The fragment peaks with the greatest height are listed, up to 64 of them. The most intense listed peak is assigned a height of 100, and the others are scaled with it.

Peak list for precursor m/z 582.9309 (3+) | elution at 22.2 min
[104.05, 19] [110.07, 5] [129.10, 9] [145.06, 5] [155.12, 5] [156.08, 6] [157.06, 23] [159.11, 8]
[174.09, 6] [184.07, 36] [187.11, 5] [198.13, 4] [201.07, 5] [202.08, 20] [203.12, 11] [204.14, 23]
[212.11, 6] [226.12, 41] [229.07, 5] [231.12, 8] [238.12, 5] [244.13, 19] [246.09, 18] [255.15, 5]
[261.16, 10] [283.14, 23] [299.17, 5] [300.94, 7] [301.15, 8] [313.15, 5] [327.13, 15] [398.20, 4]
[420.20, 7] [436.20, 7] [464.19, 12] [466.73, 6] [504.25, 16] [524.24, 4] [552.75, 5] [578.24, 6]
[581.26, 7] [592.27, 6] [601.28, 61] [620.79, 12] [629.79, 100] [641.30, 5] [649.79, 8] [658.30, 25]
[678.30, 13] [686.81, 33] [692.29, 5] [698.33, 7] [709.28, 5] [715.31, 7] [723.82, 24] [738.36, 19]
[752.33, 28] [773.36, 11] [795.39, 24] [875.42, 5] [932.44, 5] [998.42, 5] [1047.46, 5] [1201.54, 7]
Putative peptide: GSVMNPNDHPH(cam)GGGEGK
Assignment confidence: 50%
Close rivals: GSVMNPNDHPHGGGEGK(cam) - 15%; (cam)-GSVMNPNDHPHGGGEGK - 5%; something else - 30%
Observed mass: 1745.771 Da
Marked peaks (best match): {"y2": 204.14, "y6": 504.25, "y7": 698.33, "y8": 795.39, "y8^2": 398.20, "y9": 932.44, "y9^2": 466.73, "y10^2": 524.24, "y11^2": 581.26, "y12^2": 629.79, "y13^2": 686.81, "y14^2": 752.33, "b2": 145.06, "b3": 244.13, "y1-18": 129.10, "y2-17": 187.11, "y12-18^2": 620.79, "y13-17^2": 678.30, "b3-18": 226.12, "internal VM-28": 203.12, "internal NP": 212.11, "internal VM": 231.12, "internal MN": 246.09, "internal PND": 327.13, "internal PNDH": 464.19, "immonium M": 104.05, "immonium H": 110.07}

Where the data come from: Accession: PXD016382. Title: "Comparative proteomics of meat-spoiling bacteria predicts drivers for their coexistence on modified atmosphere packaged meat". Five meat-spoiling bacteria (Brochothrix thermosphacta and four lactic acid bacteria of the genera Carnobacterium and Leuconostoc) were grown in a meat simulation medium under constant aeration with air, 100% N2, 30% CO2/70% O2 or 30% CO2/70% N2. The study asks how oxygen and carbon dioxide reshape each species' proteome, using label-free quantitative proteomics of exponential-phase cells from triplicate cultures. The sample: material: bacterial cells; medium: meat simulation medium; time: exponential growth phase. Proteins were proteolysed with trypsin. The peptide ions were fragmented by HCD; the mass spectrometer was Q Exactive HF-X.